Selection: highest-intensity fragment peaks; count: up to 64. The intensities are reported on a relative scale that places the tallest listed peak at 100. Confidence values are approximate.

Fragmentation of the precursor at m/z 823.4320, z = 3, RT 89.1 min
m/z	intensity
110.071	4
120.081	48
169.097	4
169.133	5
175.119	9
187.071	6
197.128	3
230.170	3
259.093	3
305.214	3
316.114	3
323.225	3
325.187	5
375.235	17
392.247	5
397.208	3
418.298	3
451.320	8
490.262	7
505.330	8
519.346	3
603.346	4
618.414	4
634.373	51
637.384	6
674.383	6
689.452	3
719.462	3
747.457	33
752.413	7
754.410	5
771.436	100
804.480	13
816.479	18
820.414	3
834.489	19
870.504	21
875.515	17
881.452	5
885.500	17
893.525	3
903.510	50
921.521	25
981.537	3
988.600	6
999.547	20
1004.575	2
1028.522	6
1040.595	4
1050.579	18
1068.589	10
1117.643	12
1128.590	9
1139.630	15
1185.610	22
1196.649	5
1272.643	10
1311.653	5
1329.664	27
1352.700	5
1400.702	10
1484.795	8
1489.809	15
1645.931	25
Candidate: [TMTpro]-SLELSSFAGSGEEVPAIDSLR - 99%
Modified residues: a TMTpro tag on the N-terminus
Monoisotopic mass: 2467.2767 Da
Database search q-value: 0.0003
Protein: Phosphatidylinositol-3,5-bisphosphate 3-phosphatase MTMR3 (Mtmr3, Q5PQT2)
Protein's organism: Rattus norvegicus
Observed mass: 2467.274 Da
Marked peaks:
110.071	4	?
120.081	48	Imm-F
169.097	4	internal PA
169.133	5	internal VP-CO
175.119	9	y1
187.071	6	internal GE
197.128	3	internal VP
230.170	3	?
259.093	3	internal EE
305.214	3	whole tag
316.114	3	internal GEE
323.225	3	?
325.187	5	?
375.235	17	y3
392.247	5	b1
397.208	3	internal EVPA
418.298	3	?
451.320	8	?
490.262	7	y4
505.330	8	b2
519.346	3	?
603.346	4	y5
618.414	4	?
634.373	51	b3
637.384	6	?
674.383	6	y6
689.452	3	?
719.462	3	a4
747.457	33	b4
752.413	7	?
754.410	5	y7-NH3
771.436	100	y7
804.480	13	?
816.479	18	b5-H2O
820.414	3	?
834.489	19	b5
870.504	21	y8
875.515	17	?
881.452	5	?
885.500	17	?
893.525	3	a6
903.510	50	b6-H2O
921.521	25	b6
981.537	3	y9-H2O
988.600	6	?
999.547	20	y9
1004.575	2	?
1028.522	6	?
1040.595	4	a7
1050.579	18	b7-H2O
1068.589	10	b7
1117.643	12	?
1128.590	9	y10
1139.630	15	b8
1185.610	22	y11
1196.649	5	b9
1272.643	10	y12
1311.653	5	y13-H2O
1329.664	27	y13
1352.700	5	?
1400.702	10	y14
1484.795	8	?
1489.809	15	?
1645.931	25	?

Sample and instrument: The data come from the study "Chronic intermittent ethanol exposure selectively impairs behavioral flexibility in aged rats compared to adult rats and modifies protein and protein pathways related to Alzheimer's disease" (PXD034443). Biological source: Rattus norvegicus. The sample: material: hippocampus; time: young adult (8 weeks old at start); tmt mix: ethanol gavage and water gavage rats; fraction: 20. Proteolytic enzyme: trypsin. Acquisition instrument: Q Exactive HF.